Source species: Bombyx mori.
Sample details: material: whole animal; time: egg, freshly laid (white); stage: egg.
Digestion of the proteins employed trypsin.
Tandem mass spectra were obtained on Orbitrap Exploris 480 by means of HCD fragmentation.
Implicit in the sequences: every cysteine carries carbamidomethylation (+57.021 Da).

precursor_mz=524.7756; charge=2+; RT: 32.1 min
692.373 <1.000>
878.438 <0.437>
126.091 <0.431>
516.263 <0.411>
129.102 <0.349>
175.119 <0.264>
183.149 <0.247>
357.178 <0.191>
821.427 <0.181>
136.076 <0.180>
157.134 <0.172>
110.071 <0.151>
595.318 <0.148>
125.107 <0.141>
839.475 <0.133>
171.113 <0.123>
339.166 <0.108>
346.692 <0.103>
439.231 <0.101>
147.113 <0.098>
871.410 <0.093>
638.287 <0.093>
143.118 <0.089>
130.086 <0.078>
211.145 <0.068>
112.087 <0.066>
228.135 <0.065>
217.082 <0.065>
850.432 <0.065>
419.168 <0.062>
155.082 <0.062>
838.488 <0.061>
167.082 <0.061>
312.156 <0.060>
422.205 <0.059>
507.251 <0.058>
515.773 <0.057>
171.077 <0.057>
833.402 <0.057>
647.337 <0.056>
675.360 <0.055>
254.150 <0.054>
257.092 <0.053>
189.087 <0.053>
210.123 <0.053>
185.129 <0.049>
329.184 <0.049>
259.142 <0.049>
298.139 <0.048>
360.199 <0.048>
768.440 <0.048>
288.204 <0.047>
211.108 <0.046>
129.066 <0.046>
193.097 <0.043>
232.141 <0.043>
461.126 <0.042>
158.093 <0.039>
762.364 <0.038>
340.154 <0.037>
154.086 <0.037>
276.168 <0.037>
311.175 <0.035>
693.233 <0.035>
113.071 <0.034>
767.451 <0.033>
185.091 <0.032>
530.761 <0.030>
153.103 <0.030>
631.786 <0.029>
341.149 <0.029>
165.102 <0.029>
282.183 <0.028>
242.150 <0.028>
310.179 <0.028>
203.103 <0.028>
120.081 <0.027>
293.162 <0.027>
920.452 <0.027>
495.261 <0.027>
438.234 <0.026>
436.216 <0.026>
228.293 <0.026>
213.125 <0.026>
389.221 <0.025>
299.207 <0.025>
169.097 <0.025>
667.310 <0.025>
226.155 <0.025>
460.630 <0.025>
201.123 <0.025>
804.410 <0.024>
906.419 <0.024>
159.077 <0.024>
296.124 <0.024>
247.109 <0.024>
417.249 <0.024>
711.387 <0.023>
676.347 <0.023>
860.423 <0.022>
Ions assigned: 175.119 y_1 +R | 276.168 y_2 +T | 439.231 y_3 +Y | 595.318 y_5 +GV | 692.373 y_6 +P | 346.692 y_6(2+) | 878.438 y_8 +GE | 171.113 b_1 +[Acetyl]-K | 228.135 b_2 +G | 357.178 b_3 +E | 158.093 y_1-NH3 | 259.142 y_2-NH3 | 422.205 y_3-NH3 | 860.423 y_8-H2O | 210.123 b_2-H2O | 211.108 b_2-NH3 | 339.166 b_3-H2O | 340.154 b_3-NH3 | 436.216 b_4-H2O | 143.118 a_1 | 329.184 a_3 | 515.773 precursor-H2O(2+) | 516.263 precursor-NH3(2+) | 155.082 internal PG | 254.150 internal PGV | 341.149 internal GEPG | 112.087 immonium R-NH3 | 136.076 immonium Y
Best hit: [Acetyl]-KGEPGVYTR
Confidence: 90%
Close rivals: none
PTMs: acetylation on the N-terminus | Chemical formula: C46H73N13O15 | Calculated mass: 1047.5349 Da | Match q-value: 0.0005 | Observed mass: 1047.537 Da | Order not fixed by the main ion series: G5-V6